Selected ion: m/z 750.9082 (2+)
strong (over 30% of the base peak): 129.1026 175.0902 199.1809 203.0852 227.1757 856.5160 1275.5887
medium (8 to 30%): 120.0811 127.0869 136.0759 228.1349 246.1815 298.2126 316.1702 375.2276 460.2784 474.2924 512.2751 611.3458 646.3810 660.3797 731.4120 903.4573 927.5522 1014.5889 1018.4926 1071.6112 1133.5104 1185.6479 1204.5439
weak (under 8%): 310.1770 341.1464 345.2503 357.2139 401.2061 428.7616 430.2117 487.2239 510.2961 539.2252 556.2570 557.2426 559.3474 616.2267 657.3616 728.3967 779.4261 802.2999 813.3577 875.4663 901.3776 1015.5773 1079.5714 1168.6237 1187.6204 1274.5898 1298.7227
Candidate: AMLNGSAPISVDVVK (prob. 99%)
Mods: none
Elemental formula: C65H113N17O21S
Theoretical neutral mass: 1499.8018 Da
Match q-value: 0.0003
Protein: Long-chain-fatty-acid--CoA ligase (PF3D7_0525100, Q8I3L4)
Species: Plasmodium falciparum
Peak identities: 246.18 [y2], 345.25 [y3], 460.28 [y4], 559.35 [y5], 646.38 [y6], 856.52 [y8], 428.76 [y8^2], 927.55 [y9], 1014.59 [y10], 1071.61 [y11], 1185.65 [y12], 1298.72 [y13], 203.09 [b2], 316.17 [b3], 430.21 [b4], 129.10 [y1-H2O], 1168.62 [y12-NH3], 556.26 [b6-H2O], 557.24 [b6-NH3], 175.09 [a2], 401.21 [SVDV internal], 512.28 [PISVD internal], 611.35 [PISVDV internal]

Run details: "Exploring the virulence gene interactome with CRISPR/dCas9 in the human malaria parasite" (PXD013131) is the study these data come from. Taxonomy: Plasmodium falciparum 3D7. Recorded for this sample: strain: 3D7. Digested with trypsin. Fragmentation: HCD; instrument: Q Exactive HF-X.